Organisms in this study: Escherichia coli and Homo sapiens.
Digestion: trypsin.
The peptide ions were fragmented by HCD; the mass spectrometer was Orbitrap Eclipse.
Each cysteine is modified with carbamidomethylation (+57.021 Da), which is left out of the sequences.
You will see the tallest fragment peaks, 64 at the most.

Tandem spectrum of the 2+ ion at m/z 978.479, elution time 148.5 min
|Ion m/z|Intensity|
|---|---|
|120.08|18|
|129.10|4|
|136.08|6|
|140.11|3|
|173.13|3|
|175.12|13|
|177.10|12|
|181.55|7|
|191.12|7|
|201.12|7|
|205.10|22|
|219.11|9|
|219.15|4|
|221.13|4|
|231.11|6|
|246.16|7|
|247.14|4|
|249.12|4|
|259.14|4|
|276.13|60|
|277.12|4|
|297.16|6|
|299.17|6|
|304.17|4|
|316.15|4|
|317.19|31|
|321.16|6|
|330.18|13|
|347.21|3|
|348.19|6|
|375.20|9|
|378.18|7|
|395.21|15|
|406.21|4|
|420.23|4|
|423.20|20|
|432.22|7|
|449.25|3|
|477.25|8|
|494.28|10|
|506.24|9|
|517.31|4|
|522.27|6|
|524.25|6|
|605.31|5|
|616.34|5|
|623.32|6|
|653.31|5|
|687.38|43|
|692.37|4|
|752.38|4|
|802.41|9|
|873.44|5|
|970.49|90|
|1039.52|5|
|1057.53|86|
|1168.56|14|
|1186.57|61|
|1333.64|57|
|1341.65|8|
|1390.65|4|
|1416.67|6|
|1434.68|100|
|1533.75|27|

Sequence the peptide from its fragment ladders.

Precursor neutral mass is 1954.943 Da (m/z 978.479, charge state 2+).

Stepping through the y ions from the C-terminus, beginning from water plus a proton (19.018):
y1 175.12: +156.10 = R
y2 246.16: +71.04 = A
y3 317.19: +71.03 = A
y4 432.22: +115.03 = D
y? 616.34: +184.12 = a gap that may be A + L/I (this step gives no order)
y? 687.38: +71.04 = A
y? 802.41: +115.03 = D
y? 873.44: +71.03 = A
y? 970.49: +97.05 = P
y? 1057.53: +87.04 = S
y? 1186.57: +129.04 = E
y? 1333.64: +147.07 = F
y? 1434.68: +101.04 = T
y? 1533.75: +99.07 = V
The whole peptide (MH+) lies 422.20 above the last y ion, matching residues not identified by this step

Series: b; read from: N-terminus; start: a proton (1.007):
b2 205.10: +204.09 = a gap that may be F + G (this step gives no order)
b3 276.13: +71.03 = A
b4 423.20: +147.07 = F
b5 522.27: +99.07 = V
b6 623.32: +101.05 = T

Sequence with mass gaps: [gap 204.09]AFVTFESPADA[gap 184.12]DAAR.

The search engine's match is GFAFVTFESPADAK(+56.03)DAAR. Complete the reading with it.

- GF: calculated 204.090, observed 204.09
- K(+56.03): calculated 184.121, observed 184.12
Total: 1954.942 Da calculated, 1954.943 Da from the precursor.

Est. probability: 0.90
Fragment matches: 175.12: y1; 246.16: y2; 317.19: y3; 432.22: y4; 616.34: y5; 687.38: y6; 802.41: y7; 873.44: y8; 970.49: y9; 1057.53: y10; 1186.57: y11; 1333.64: y12; 1434.68: y13; 1533.75: y14; 205.10: b2; 276.13: b3; 423.20: b4; 522.27: b5; 623.32: b6; 1039.52: y10-H2O; 1168.56: y11-H2O; 1416.67: y13-H2O; 605.31: b6-H2O; 752.38: b7-H2O; 177.10: a2; 395.21: a4; 494.28: a5; 173.13: int(VT-CO); 191.12: int(FA-CO); 201.12: int(VT); 219.11: int(FA); 219.15: int(FV-CO); 221.13: int(TF-CO); 231.11: int(TF-H2O); 247.14: int(FV); 249.12: int(TF); 277.12: int(FE); 330.18: int(FVT-H2O); 348.19: int(FVT); 120.08: immonium F